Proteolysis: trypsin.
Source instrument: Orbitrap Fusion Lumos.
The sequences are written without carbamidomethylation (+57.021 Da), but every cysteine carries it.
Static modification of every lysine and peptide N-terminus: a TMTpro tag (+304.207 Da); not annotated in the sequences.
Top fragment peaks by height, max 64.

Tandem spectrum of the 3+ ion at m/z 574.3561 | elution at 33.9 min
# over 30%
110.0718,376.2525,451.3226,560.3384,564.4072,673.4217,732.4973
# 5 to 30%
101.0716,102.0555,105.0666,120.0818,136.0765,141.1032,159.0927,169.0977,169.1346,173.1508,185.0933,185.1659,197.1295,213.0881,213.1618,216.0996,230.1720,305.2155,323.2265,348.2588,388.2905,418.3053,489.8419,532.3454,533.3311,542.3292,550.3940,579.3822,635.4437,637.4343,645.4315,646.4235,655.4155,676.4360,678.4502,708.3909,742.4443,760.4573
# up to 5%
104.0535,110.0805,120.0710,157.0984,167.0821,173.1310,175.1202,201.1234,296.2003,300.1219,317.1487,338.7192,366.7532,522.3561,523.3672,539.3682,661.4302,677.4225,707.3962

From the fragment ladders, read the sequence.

The precursor m/z of 574.3561 at charge 3+ translates to a neutral mass of 1720.046 Da.

The y ions, taken from the C-terminus, build up from water plus a proton (19.018):
y1 451.3226: +432.3048 = K(+304.21)
y2 564.4072: +113.0846 = L/I
y3 635.4437: +71.0365 = A
y4 732.4973: +97.0536 = P
From: last y ion; to: whole peptide (MH+); difference: 988.56 = a stretch that the mass alone does not identify

b-ion ladder, read starting at the N-terminus, from a single proton (1.007):
b1 376.2525: +375.2452 = A with the terminal +304.21
b3 560.3384: +184.0859 = possibly P + S
b4 673.4217: +113.0833 = L/I
b5 760.4573: +87.0356 = S

The complement of y 732.4973 lies 229.11 from b 760.4573: possibly Q + T

Together the steps give A[184.0859]LS[229.11]PALK, with each open stretch written as its mass. L = Leu or Ile.

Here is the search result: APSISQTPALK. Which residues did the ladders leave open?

PS weighs 184.085, for the gap of 184.0859.
QT weighs 229.106, for the gap of 229.11.
Calculated mass 1720.038 Da; observed 1720.046 Da.

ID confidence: secure, 99%
Explained peaks: y_1 451.3226, y_2 564.4072, y_3 635.4437, y_4 732.4973, y_4++ 366.7532, b_1 376.2525, b_3 560.3384, b_4 673.4217, b_5 760.4573, b_3-H2O 542.3292, b_4-H2O 655.4155, b_5-H2O 742.4443, a_1 348.2588, a_3 532.3454, a_4 645.4315, PA-CO internal 141.1032, PS-CO internal 157.0984, PS-H2O internal 167.0821, PA internal 169.0977, SI-CO internal 173.1310, PS internal 185.0933, SI internal 201.1234, SQ internal 216.0996, SQT internal 317.1487, Imm-Q 101.0716, intact tag 305.2155